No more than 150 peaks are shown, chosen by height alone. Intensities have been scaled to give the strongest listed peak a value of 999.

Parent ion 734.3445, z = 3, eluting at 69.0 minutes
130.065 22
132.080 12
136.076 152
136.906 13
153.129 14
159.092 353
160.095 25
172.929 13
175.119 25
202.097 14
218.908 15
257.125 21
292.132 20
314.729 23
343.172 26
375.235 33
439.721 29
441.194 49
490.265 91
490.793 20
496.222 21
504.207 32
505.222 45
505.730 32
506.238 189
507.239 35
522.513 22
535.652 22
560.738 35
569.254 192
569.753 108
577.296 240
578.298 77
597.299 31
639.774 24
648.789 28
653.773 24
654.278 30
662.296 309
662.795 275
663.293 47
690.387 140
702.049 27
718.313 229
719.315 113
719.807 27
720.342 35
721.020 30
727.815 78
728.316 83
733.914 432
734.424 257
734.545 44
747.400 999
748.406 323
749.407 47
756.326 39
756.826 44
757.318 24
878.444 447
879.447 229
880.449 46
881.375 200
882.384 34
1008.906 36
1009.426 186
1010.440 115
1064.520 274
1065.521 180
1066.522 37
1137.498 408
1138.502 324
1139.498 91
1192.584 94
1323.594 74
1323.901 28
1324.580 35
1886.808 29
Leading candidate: RGEYPDYQQWMGLSDSIR - 0.99
PTMs: none
Calculated mass: 2200.0008 Da
Mass error: +5.0 ppm
Backbone bonds with an ion: 13 of 17
Observed mass: 2200.012 Da
Peak annotations:
747.400 → y_7
878.444 → y_8
1137.498 → b_9
159.092 → Imm-W
1138.502 → b_9+i
748.406 → y_7+i
662.296 → b_10^2
662.795 → b_10^2+i
1064.520 → y_9
577.296 → y_5
879.447 → y_8+i
718.313 → b_6
881.375 → b_7
569.254 → b_9^2
506.238 → b_4
1009.426 → b_8
1065.521 → y_9+i
136.076 → Imm-Y
690.387 → y_6
719.315 → b_6+i
569.753 → b_9^2+i
1192.584 → y_10
490.265 → y_4
1139.498 → b_9+2i
728.316 → b_11^2+i
727.815 → b_11^2
578.298 → y_5+i
1323.594 → b_10
441.194 → b_7^2
663.293 → b_10^2+2i
749.407 → y_7+2i
880.449 → y_8+2i
505.222 → b_8^2
756.826 → b_12^2+i
756.326 → b_12^2
1066.522 → y_9+2i
507.239 → b_4+i
560.738 → b_9-NH3^2
882.384 → b_7+i
375.235 → y_3
504.207 → internal PDYQ
654.278 → b_10-NH3^2+i
439.721 → y_8^2
343.172 → b_3
160.095 → Imm-W+i
175.119 → y_1
653.773 → b_10-NH3^2
257.125 → internal QQ
496.222 → b_8-H2O^2
292.132 → internal YQ

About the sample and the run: Biological source: Homo sapiens. Digestion enzyme: trypsin. Tandem mass spectra were obtained by HCD.